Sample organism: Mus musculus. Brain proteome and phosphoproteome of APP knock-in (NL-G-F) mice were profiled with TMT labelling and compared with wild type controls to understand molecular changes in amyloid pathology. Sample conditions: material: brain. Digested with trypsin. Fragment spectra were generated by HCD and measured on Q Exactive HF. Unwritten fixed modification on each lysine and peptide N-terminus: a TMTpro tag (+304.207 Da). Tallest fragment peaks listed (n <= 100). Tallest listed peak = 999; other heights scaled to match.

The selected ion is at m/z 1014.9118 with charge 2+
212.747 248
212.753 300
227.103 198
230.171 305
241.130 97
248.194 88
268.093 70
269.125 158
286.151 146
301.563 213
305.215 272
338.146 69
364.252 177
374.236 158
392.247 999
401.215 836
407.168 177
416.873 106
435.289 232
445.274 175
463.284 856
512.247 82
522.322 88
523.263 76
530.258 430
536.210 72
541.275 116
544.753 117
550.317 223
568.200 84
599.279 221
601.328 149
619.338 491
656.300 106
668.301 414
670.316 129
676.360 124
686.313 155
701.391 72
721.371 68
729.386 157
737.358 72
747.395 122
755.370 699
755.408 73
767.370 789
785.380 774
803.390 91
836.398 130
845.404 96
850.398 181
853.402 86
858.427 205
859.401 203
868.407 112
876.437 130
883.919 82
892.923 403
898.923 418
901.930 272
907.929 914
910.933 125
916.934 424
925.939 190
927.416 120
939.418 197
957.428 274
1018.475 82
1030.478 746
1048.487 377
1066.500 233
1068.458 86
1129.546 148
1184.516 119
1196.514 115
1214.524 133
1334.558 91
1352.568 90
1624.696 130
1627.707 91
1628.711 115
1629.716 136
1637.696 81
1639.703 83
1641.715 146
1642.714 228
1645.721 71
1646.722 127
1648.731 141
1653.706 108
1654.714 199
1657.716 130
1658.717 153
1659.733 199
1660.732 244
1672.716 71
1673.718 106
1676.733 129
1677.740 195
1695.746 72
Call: SASS[Phospho]GAEGDVSS[Phospho]EREP (high) or SASS[Phospho]GAEGDVS[Phospho]SEREP (very low)
Modifications: phosphorylation on S4 and phosphorylation on S12 | Molecular formula: C68[13C]7H124N20[15N]2O39P2 | Matched intensity: 34% | Protein: D-aminoacyl-tRNA deacylase 1 (Dtd1, Q9DD18) | Organism: Mus musculus | Observed mass: 2027.809 Da
Peaks accounted for (best match): 227.103 y(2)-18, 305.215 cleaved tag, 364.252 a(1), 392.247 b(1), 401.215 y(3), 435.289 a(2), 445.274 b(2)-18, 463.284 b(2), 512.247 y(4)-18, 522.322 a(3), 530.258 y(4), 550.317 b(3), 599.279 y(5)-98, 619.338 b(4)-98, 676.360 b(5)-98, 686.313 y(6)-98, 747.395 b(6)-98, 785.380 y(7)-98, 876.437 b(7)-98, 957.428 y(9)-98, 1048.487 b(9)-98, 1214.524 y(12)-98